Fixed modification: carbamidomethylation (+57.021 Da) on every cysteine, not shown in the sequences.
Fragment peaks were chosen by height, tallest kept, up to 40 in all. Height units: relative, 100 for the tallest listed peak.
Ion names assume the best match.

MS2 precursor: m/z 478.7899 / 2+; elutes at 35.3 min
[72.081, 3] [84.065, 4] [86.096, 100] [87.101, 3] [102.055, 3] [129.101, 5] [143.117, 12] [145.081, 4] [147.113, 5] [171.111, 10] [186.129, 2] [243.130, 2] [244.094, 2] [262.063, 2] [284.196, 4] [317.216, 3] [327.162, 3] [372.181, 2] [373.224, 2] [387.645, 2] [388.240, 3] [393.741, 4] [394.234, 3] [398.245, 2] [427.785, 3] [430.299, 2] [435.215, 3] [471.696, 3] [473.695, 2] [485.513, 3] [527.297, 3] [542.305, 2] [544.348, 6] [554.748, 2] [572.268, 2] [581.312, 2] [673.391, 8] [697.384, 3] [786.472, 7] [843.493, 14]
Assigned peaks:
* 147.113 = y1 +K
* 317.216 = y3 +GI
* 430.299 = y4 +I
* 544.348 = y5 +N
* 673.391 = y6 +E
* 786.472 = y7 +L
* 393.741 = y7^2
* 843.493 = y8 +G
* 171.111 = b2 +LG
* 284.196 = b3 +L
* 697.384 = b7
* 129.101 = y1-H2O
* 143.117 = a2
* 244.094 = internal-EN
* 86.096 = imm(L/I)
* 102.055 = imm(E)
* 87.101 = imm(L/I) M+1
Candidate sequences: {"LGLENIGIK": "99%"}
PTMs: none
Intensity explained: 77%
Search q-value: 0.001
From protein: Soluble pyridine nucleotide transhydrogenase (sthA, A0A7L9G9U7)
Location: 277-285
Precursor neutral mass: 955.565 Da

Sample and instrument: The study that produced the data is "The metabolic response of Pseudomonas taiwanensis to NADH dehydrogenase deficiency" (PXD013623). The sample was obtained from Pseudomonas taiwanensis. Proteins were proteolysed with trypsin. Spectra were acquired on 6550 iFunnel Q-TOF LC/MS.